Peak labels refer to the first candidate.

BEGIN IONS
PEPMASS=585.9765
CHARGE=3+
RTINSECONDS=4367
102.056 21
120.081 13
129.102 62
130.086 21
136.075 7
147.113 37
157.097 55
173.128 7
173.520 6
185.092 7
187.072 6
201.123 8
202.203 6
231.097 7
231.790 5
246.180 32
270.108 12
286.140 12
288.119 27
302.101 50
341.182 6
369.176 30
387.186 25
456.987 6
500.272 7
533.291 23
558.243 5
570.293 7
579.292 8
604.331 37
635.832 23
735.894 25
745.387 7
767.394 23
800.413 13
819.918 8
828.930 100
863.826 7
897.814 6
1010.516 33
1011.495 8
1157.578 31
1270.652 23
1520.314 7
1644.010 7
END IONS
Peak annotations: 147.113 y1 | 246.180 y2 | 533.291 y5 | 604.331 y6 | 767.394 y7 | 1010.516 y9 | 1157.578 y10 | 579.292 y10++ | 1270.652 y11 | 635.832 y11++ | 735.894 y13++ | 800.413 y14++ | 828.930 y15++ | 157.097 b2 | 286.140 b3 | 387.186 b4 | 130.086 y1-NH3 | 570.293 y10-H2O++ | 819.918 y15-H2O++ | 369.176 b4-H2O | 129.102 a2 | 173.128 int. TV-CO | 187.072 int. GE | 201.123 int. TV | 231.097 int. ET | 270.108 int. GET-H2O | 288.119 int. GET | 102.056 immonium E | 120.081 immonium F | 136.075 immonium Y
Sequences that fit:
1) VGETVLFDKYAGTEVK [0.99]
Mods: none | Elemental formula: C80H126N18O26 | Matched intensity: 84% | Cleavages seen: 12 of 15 | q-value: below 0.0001 | Taxon: Liquorilactobacillus hordei | Stretches of unproven order: D8-K9, G12-E14

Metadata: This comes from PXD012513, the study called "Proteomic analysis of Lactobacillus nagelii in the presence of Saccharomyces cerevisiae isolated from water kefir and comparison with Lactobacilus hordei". Sample details: organism: Liquorilactobacillus hordei; strain: TMW 1.1822; material: whole culture cells; treatment: none (single culture); time: 10 hour; medium: water kefir medium. The sample was digested using trypsin. Spectra were recorded on Q Exactive HF using HCD fragmentation.